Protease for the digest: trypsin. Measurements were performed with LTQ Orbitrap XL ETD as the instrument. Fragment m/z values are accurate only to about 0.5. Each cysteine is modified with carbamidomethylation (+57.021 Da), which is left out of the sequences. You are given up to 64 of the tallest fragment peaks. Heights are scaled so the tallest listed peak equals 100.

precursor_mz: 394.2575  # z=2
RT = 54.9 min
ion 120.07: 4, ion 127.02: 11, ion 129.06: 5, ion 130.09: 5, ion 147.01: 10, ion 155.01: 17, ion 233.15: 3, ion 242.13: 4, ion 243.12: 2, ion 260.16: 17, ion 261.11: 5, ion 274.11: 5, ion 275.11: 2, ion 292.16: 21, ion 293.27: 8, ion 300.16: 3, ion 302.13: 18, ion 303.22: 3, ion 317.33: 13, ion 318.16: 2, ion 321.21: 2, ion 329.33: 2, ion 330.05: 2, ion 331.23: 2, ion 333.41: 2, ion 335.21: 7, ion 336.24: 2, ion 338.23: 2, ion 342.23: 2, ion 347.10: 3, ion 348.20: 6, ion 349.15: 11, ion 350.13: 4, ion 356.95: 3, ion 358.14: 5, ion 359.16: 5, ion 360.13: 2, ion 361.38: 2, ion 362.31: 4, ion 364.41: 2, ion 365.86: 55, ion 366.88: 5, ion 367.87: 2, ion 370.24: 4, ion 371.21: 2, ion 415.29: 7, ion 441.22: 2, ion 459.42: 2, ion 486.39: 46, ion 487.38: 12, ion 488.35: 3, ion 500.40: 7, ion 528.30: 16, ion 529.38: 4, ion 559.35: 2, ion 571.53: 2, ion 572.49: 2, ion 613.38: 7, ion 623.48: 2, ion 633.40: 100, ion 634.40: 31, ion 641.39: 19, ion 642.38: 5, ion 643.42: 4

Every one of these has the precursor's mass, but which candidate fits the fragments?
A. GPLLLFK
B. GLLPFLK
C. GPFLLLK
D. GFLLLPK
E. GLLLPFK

Which one? C, GPFLLLK.

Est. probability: 99%
Ions assigned:
120.07 immonium F
127.02 a2
129.06 y1-H2O
130.09 y1-NH3
147.01 y1
155.01 b2
242.13 y2-H2O
260.16 y2
274.11 a3
302.13 b3
317.33 y5^2
365.86 y6^2
415.29 b4
486.39 y4
487.38 y4 M+1
528.30 b5
529.38 b5 M+1
613.38 a6
633.40 y5
634.40 y5 M+1
641.39 b6
642.38 b6 M+1